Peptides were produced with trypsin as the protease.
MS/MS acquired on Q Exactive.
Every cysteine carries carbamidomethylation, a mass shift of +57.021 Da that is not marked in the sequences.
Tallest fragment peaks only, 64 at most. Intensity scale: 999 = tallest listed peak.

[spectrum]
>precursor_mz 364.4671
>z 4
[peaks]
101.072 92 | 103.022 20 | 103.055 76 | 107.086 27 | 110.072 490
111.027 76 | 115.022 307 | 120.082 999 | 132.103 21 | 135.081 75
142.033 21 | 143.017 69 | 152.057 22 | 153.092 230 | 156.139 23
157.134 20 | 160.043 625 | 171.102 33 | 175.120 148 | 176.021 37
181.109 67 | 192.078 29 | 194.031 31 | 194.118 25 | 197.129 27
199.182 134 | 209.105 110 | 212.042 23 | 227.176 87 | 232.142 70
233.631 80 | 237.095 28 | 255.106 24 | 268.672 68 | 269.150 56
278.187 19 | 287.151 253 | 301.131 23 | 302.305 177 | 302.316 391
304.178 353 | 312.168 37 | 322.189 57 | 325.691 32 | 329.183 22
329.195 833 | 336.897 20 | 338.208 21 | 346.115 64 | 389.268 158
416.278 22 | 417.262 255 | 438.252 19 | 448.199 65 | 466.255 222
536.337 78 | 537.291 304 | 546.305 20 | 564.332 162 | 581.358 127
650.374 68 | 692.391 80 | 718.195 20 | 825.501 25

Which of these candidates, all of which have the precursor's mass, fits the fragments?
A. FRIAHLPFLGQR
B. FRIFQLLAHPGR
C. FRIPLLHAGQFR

The answer is B.

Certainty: high
Peak assignments: 175.12: y1, 232.14: y2, 329.20: y3, 466.26: y4, 233.63: y4++, 537.29: y5, 269.15: y5++, 650.37: y6, 325.69: y6++, 304.18: b2, 417.26: b3, 564.33: b4, 692.39: b5, 312.17: y3-NH3, 287.15: b2-NH3, 389.27: a3, 536.34: a4, 181.11: int(AH-CO), 199.18: int(LL-CO), 209.11: int(AH), 227.18: int(LL), 322.19: int(LAH), 101.07: Q immonium, 110.07: H immonium, 120.08: F immonium